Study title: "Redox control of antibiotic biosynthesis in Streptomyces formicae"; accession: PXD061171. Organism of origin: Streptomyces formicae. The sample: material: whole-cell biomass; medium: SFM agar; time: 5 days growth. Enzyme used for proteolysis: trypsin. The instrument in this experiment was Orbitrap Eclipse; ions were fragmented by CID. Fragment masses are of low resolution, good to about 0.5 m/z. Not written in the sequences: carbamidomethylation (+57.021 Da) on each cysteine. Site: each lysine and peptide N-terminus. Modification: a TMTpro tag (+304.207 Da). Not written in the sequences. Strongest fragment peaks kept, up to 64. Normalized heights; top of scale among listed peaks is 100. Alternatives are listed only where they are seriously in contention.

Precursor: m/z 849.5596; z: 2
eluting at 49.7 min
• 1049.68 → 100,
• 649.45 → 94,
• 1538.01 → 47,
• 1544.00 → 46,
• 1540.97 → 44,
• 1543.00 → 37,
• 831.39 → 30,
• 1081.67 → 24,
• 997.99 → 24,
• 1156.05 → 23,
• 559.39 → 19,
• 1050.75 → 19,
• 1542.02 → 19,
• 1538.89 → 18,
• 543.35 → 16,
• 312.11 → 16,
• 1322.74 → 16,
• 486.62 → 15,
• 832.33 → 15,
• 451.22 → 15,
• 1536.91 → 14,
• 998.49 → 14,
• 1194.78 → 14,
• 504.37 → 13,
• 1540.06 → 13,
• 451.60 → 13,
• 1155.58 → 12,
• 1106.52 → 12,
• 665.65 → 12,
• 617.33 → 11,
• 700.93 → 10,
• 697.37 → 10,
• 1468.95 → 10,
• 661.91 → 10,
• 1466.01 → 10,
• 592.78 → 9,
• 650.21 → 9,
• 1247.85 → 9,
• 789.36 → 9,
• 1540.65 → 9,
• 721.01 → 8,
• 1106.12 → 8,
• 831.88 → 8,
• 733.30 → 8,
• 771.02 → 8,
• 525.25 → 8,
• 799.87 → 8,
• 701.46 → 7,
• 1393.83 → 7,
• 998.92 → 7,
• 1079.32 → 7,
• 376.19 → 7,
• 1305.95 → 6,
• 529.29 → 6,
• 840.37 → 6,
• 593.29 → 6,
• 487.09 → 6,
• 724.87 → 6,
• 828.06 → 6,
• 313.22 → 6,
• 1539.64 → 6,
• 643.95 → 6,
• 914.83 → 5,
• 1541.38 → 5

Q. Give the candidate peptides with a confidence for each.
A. AQLKPTK
Certainty: confident
Could also be: n/a

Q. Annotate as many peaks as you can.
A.
b4: 1049.68
y3: 649.45
y4: 1081.67
b4 isotope: 1050.75
y6: 1322.74
y1: 451.22
y5: 1194.78
b2: 504.37
b3: 617.33
y6 2+: 661.91
b6: 1247.85
b4 2+: 525.25
b1: 376.19
y6-NH3: 1305.95